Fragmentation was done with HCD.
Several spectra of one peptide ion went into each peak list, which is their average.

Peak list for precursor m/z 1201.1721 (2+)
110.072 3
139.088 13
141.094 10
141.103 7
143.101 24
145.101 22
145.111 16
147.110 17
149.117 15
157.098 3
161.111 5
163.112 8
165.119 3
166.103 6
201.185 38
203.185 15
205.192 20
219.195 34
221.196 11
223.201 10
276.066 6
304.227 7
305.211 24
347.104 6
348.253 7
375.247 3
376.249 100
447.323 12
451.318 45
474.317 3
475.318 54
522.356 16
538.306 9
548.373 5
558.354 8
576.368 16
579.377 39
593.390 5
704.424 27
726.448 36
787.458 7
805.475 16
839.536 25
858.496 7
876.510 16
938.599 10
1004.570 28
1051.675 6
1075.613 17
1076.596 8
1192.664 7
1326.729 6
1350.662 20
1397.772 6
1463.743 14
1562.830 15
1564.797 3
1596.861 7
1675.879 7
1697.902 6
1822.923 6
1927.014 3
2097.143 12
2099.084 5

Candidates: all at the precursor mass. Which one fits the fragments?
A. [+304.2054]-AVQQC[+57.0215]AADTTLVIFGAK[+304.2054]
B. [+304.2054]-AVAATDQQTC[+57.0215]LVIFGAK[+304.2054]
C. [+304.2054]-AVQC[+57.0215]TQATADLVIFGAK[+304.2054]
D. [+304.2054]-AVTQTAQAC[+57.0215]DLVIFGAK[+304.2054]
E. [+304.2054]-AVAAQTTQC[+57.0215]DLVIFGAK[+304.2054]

Option D: [+304.2054]-AVTQTAQAC[+57.0215]DLVIFGAK[+304.2054]. b and y ions that find a matching peak: 15 for A, 15 for B, 15 for C, 25 for D and 17 for E.

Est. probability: 0.99
Identified fragments: y1 +K[+304.2054] = 451.32, y2 +A = 522.36, y3 +G = 579.38, y4 +F = 726.45, y5 +I = 839.54, y6 +V = 938.60, y7 +L = 1051.68, y9 +C[+57.0215]D = 1326.73, y10 +A = 1397.77, y12 +AQ = 1596.86, y13 +T = 1697.90, y15 +TQ = 1927.01, b1 +[+304.2054]-A = 376.25, b2 +V = 475.32, b3 +T = 576.37, b4 +Q = 704.42, b5 +T = 805.48, b6 +A = 876.51, b7 +Q = 1004.57, b8 +A = 1075.61, b10 +C[+57.0215]D = 1350.66, b11 +L = 1463.74, b12 +V = 1562.83, b13 +I = 1675.88, b14 +F = 1822.92, b3-H2O = 558.35, b5-H2O = 787.46, b6-H2O = 858.50, a1 = 348.25, a2 = 447.32, a3 = 548.37, p-NH3++ = 1192.66, internal-C[+57.0215]D = 276.07, internal-AC[+57.0215]D = 347.10, intact tag = 305.21